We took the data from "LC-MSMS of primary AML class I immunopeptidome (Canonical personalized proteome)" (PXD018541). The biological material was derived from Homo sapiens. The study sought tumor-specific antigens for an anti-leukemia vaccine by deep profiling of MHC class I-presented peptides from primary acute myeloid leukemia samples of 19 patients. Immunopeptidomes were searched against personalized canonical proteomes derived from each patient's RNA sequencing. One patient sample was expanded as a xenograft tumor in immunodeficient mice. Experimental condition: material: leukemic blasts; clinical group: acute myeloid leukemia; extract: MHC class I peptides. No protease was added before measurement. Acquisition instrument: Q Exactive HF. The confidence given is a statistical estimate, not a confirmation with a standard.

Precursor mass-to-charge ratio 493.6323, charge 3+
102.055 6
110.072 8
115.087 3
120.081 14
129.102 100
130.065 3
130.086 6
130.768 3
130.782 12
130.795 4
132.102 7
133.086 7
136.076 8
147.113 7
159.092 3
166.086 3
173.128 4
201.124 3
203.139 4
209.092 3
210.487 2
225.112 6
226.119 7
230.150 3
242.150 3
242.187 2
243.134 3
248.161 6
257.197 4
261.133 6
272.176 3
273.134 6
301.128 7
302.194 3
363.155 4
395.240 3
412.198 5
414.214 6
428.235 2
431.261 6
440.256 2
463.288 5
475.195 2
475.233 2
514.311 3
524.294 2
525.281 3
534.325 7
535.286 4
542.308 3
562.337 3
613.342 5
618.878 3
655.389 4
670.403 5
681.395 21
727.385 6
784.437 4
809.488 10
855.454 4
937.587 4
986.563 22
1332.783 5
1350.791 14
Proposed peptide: KNWLKKFASKTK
Match confidence: near certain, 99%
Other possibilities: none
Monoisotopic mass: 1477.8769 Da; Matched intensity: 55%; Backbone bonds with an ion: 9 of 11; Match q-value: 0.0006; Source protein: Putative ribosome-binding factor A, mitochondrial (RBFA, Q8N0V3); Residues: 42-53; Order not shown by the fragments: W3-L4, S9-K10
Marked peaks:
102.055 6 ?
110.072 8 ?
115.087 3 ?
120.081 14 immonium F
129.102 100 y1-H2O
130.065 3 ?
130.086 6 y1-NH3
130.768 3 ?
130.782 12 ?
130.795 4 ?
132.102 7 ?
133.086 7 ?
136.076 8 ?
147.113 7 y1
159.092 3 immonium W
166.086 3 ?
173.128 4 ?
201.124 3 ?
203.139 4 ?
209.092 3 ?
210.487 2 ?
225.112 6 ?
226.119 7 b2-NH3
230.150 3 y2-H2O
242.150 3 ?
242.187 2 ?
243.134 3 ?
248.161 6 y2
257.197 4 ?
261.133 6 ?
272.176 3 ?
273.134 6 ?
301.128 7 ?
302.194 3 ?
363.155 4 ?
395.240 3 ?
412.198 5 b3-NH3
414.214 6 internal-NWL
428.235 2 ?
431.261 6 ?
440.256 2 ?
463.288 5 y4
475.195 2 ?
475.233 2 ?
514.311 3 a4
524.294 2 b4-H2O
525.281 3 b4-NH3
534.325 7 y5
535.286 4 ?
542.308 3 b4
562.337 3 ?
613.342 5 ?
618.878 3 y10 2+
655.389 4 ?
670.403 5 b5
681.395 21 y6
727.385 6 ?
784.437 4 ?
809.488 10 y7
855.454 4 ?
937.587 4 y8
986.563 22 ?
1332.783 5 b11
1350.791 14 y11